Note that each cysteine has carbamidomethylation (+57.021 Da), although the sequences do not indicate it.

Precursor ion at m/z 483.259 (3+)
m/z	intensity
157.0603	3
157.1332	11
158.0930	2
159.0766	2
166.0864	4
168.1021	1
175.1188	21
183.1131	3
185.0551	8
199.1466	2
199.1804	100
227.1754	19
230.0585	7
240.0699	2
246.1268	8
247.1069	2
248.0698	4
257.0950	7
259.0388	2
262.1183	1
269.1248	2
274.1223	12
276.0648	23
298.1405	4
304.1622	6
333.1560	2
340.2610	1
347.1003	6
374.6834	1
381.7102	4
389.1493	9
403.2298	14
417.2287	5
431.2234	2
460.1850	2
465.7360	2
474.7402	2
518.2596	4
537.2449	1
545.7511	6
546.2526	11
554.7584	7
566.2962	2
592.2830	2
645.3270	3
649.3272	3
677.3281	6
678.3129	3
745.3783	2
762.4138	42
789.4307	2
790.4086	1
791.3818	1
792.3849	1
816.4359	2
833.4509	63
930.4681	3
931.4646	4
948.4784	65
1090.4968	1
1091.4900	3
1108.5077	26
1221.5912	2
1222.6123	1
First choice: LILCDALT(-18.01)YVER (prob. 90%)
Mods: dehydration on T8
Chemical formula: C65H106N16O19S
Matched intensity: 81%
Backbone bonds with an ion: 10 of 11
Protein: Probable cytosol aminopeptidase (pepA, Q1LJJ6)
Position in protein: 369-380
Taxon: Cupriavidus metallidurans
Measured neutral mass: 1446.755 Da
Fragment assignments: 175.1188 is y1, 304.1622 is y2, 403.2298 is y3, 566.2962 is y4, 649.3272 is y5, 762.4138 is y6, 381.7102 is y6(2+), 833.4509 is y7, 417.2287 is y7(2+), 948.4784 is y8, 474.7402 is y8(2+), 1108.5077 is y9, 554.7584 is y9(2+), 1221.5912 is y10, 227.1754 is b2, 340.2610 is b3, 158.0930 is y1-NH3, 930.4681 is y8-H2O, 465.7360 is y8-H2O(2+), 1090.4968 is y9-H2O, 1091.4900 is y9-NH3, 545.7511 is y9-H2O(2+), 199.1804 is a2, 246.1268 is int LC-CO, 247.1069 is int T(-18.01)Y, 248.0698 is int CD-CO, 274.1223 is int LC, 276.0648 is int CD, 347.1003 is int CDA, 389.1493 is int LCD, 460.1850 is int LCDA

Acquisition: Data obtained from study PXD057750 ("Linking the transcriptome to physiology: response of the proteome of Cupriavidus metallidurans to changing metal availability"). The analysed material came from Cupriavidus metallidurans CH34. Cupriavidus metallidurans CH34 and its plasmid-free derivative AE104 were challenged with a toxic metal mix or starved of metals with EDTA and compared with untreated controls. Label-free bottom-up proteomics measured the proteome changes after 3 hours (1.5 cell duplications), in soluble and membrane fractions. Recorded for this sample: medium: Tris-buffered mineral salt medium with sodium gluconate. Cleavage enzyme: trypsin. MS instrument: Orbitrap Exploris 480 | fragmentation: HCD.